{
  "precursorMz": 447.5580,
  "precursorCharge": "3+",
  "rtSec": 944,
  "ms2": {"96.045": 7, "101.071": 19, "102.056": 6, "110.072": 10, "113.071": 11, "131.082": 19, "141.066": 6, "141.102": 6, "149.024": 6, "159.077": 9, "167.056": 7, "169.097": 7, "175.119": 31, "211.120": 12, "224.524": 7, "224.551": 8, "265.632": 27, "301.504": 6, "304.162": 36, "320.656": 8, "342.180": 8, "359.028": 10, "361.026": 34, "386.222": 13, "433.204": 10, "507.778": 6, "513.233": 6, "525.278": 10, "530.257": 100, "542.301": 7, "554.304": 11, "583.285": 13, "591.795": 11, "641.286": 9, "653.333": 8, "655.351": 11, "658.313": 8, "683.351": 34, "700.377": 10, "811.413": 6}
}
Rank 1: GTARPAEQPEER
Confidence in the match: very strong
PTMs: none
Elemental formula: C54H89N19O21
Calculated monoisotopic mass: 1339.6480 Da
Error: +3.1 ppm
Explained intensity: 72%
Neutral mass: 1339.652 Da
Order not shown by the fragments: G1-T2, A3-R4, P5-A6
Fragment matches: 175.119: y1, 304.162: y2, 433.204: y3, 530.257: y4, 265.632: y4++, 658.313: y5, 591.795: y10++, 159.077: b2, 386.222: b4, 554.304: b6, 683.351: b7, 342.180: b7++, 811.413: b8, 513.233: y4-NH3, 641.286: y5-NH3, 320.656: y5-H2O++, 583.285: y10-NH3++, 141.066: b2-H2O, 131.082: a2, 655.351: a7, 141.102: internal PA-CO, 169.097: internal PA, 101.071: Q immonium, 102.056: E immonium

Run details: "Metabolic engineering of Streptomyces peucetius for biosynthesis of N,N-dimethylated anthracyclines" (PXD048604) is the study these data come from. The sample is from Streptomyces peucetius subsp. caesius. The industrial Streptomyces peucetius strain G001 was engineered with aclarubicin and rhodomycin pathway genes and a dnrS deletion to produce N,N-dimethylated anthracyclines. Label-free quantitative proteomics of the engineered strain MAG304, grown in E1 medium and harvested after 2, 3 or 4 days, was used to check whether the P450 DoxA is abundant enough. Proteins were proteolysed with trypsin. Recorded with HCD fragmentation (instrument: Q Exactive HF).